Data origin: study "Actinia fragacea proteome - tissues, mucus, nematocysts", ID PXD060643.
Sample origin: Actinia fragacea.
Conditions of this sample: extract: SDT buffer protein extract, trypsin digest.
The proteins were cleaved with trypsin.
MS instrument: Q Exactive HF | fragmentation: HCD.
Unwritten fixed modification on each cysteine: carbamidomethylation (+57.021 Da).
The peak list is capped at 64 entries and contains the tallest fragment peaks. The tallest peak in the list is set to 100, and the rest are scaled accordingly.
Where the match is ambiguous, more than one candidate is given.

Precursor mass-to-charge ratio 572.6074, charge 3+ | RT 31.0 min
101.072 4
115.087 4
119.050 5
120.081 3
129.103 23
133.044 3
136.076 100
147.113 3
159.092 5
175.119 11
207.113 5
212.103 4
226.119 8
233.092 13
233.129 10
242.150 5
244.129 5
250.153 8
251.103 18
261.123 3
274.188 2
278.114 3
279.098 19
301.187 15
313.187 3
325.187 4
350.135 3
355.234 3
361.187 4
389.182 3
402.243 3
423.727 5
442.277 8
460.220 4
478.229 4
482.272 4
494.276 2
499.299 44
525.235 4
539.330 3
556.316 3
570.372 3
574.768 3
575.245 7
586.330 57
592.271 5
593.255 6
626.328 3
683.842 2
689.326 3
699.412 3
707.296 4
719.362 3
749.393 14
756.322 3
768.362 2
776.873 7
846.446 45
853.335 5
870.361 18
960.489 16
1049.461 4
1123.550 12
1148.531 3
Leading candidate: YDADKYNPYSPQVR, 99%
Elemental formula: C77H110N20O25; Precursor error: +3.1 ppm; Explained intensity: 76%; Bond coverage: 13 of 13; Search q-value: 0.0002; Precursor neutral mass: 1714.800 Da; Order not shown by the fragments: none
Peaks accounted for:
m/z 175.12: y1
m/z 274.19: y2
m/z 402.24: y3
m/z 499.30: y4
m/z 250.15: y4^2
m/z 586.33: y5
m/z 749.39: y6
m/z 846.45: y7
m/z 423.73: y7^2
m/z 960.49: y8
m/z 1123.55: y9
m/z 626.33: y10^2
m/z 683.84: y11^2
m/z 719.36: y12^2
m/z 776.87: y13^2
m/z 279.10: b2
m/z 350.14: b3
m/z 593.26: b5
m/z 756.32: b6
m/z 870.36: b7
m/z 482.27: y4-NH3
m/z 768.36: y13-NH3^2
m/z 575.25: b5-H2O
m/z 853.34: b7-NH3
m/z 251.10: a2
m/z 212.10: internal-NP
m/z 226.12: internal-PQ
m/z 233.13: internal-PY-CO
m/z 244.13: internal-DK
m/z 261.12: internal-PY
m/z 278.11: internal-YN
m/z 325.19: internal-PQV
m/z 478.23: internal-ADKY
m/z 101.07: imm. Q
m/z 136.08: imm. Y